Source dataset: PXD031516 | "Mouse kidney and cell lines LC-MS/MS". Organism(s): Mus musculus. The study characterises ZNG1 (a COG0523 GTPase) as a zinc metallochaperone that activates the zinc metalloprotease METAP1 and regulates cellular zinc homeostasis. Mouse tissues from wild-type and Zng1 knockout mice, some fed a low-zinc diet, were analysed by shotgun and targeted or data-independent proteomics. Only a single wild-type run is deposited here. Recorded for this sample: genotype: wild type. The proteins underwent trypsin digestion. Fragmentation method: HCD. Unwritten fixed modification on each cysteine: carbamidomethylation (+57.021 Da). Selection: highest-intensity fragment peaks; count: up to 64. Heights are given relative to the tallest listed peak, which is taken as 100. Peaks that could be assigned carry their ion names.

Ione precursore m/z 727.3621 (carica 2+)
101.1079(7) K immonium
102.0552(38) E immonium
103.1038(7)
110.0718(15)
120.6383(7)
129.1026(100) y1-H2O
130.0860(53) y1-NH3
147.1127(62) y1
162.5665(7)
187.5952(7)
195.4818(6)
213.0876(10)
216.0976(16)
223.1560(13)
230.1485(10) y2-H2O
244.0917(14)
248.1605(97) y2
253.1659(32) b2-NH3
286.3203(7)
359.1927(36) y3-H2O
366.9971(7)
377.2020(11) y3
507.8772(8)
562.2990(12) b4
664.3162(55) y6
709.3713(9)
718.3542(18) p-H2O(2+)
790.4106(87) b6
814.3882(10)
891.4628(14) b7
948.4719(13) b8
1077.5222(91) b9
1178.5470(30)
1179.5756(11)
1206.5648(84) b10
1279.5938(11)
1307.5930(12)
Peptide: LRYEIDTGEETK
How sure: 99%
Monoisotopic mass: 1452.7096 Da
Explained intensity: 80%
Backbone bonds with an ion: 7 of 11
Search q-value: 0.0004
From protein: Heat shock 70 kDa protein 14 (Hspa14, Q99M31)
Position in protein: 98-109
Precursor neutral mass: 1452.710 Da